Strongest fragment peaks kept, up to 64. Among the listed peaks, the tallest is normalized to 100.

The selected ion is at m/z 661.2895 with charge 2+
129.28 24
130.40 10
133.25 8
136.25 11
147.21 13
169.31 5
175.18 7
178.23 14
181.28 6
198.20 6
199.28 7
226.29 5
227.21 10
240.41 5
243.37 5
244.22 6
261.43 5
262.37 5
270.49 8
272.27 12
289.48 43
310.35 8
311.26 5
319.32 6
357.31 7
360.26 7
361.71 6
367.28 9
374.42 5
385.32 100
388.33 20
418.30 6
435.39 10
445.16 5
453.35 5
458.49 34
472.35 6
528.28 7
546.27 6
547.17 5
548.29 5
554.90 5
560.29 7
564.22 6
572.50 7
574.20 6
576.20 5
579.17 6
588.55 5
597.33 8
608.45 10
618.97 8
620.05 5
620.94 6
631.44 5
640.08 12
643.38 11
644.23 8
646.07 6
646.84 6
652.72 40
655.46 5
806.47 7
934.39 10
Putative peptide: C(+57.02)QVGAGMC(+57.02)PVDK, secure, 99%
Mods: carbamidomethylation on C1 and carbamidomethylation on C8; Chemical formula: C52H88N16O18S3; Calculated mass: 1320.5625 Da; Intensity explained: 34%; Bond coverage: 6 of 11
Annotated peaks:
129.28 24 y1-H2O
130.40 10 n/a
133.25 8 a1
136.25 11 n/a
147.21 13 y1
169.31 5 n/a
175.18 7 n/a
178.23 14 n/a
181.28 6 n/a
198.20 6 n/a
199.28 7 n/a
226.29 5 n/a
227.21 10 n/a
240.41 5 n/a
243.37 5 n/a
244.22 6 y2-H2O
261.43 5 n/a
262.37 5 y2
270.49 8 n/a
272.27 12 b2-NH3
289.48 43 b2
310.35 8 n/a
311.26 5 n/a
319.32 6 n/a
357.31 7 n/a
360.26 7 a3
361.71 6 n/a
367.28 9 n/a
374.42 5 n/a
385.32 100 n/a
388.33 20 b3
418.30 6 n/a
435.39 10 n/a
445.16 5 n/a
453.35 5 n/a
458.49 34 y4
472.35 6 n/a
528.28 7 n/a
546.27 6 n/a
547.17 5 n/a
548.29 5 n/a
554.90 5 n/a
560.29 7 n/a
564.22 6 n/a
572.50 7 n/a
574.20 6 n/a
576.20 5 n/a
579.17 6 n/a
588.55 5 n/a
597.33 8 n/a
608.45 10 n/a
618.97 8 n/a
620.05 5 n/a
620.94 6 n/a
631.44 5 n/a
640.08 12 n/a
643.38 11 n/a
644.23 8 n/a
646.07 6 n/a
646.84 6 n/a
652.72 40 precursor-H2O 2+
655.46 5 n/a
806.47 7 y7
934.39 10 y9

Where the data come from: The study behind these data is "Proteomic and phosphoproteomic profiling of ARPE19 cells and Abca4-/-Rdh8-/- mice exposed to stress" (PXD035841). Organisms in this study: Homo sapiens and Mus musculus. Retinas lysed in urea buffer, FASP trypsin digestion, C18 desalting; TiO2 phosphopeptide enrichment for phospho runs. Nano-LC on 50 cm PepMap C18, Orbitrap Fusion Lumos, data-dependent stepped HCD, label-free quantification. Experimental condition: genotype: Abca4-/-Rdh8-/- double knockout; material: retina. Peptides were generated by digestion with trypsin. Recorded with HCD fragmentation (instrument: Orbitrap Fusion Lumos). Low-resolution MS/MS; allow 0.5 m/z on fragment masses.